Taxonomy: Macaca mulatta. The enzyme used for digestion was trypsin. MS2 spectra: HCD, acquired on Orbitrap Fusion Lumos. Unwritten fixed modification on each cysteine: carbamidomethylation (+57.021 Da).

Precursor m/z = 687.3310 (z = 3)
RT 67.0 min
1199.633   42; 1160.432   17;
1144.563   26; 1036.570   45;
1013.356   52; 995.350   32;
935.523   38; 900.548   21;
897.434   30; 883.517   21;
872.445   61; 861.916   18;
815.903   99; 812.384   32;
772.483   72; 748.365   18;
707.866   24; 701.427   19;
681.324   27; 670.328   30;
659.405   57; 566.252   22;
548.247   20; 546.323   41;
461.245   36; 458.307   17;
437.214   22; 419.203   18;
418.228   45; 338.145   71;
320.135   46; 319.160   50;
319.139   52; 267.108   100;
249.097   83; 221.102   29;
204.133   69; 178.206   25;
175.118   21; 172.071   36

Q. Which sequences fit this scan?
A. EHAVEGDCDFQLLKVN[Deamidated]GK - very strong

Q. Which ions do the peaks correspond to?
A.
b2	267.108
b2-H2O	249.097
y7	772.483
b3	338.145
y2	204.133
y6	659.405
b9	1013.356
y3	319.160
b3-H2O	320.135
y4	418.228
y5	546.323
y14^2	812.384
b9-H2O	995.350
y16^2	897.434
precursor-H2O^3	681.324
b5	566.252
b4	437.214
y8	900.548
y8-NH3	883.517
b5-H2O	548.247
b4-H2O	419.203
y15^2	861.916
b10	1160.432

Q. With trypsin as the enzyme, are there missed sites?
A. No cut occurred after K14, so the count is 1.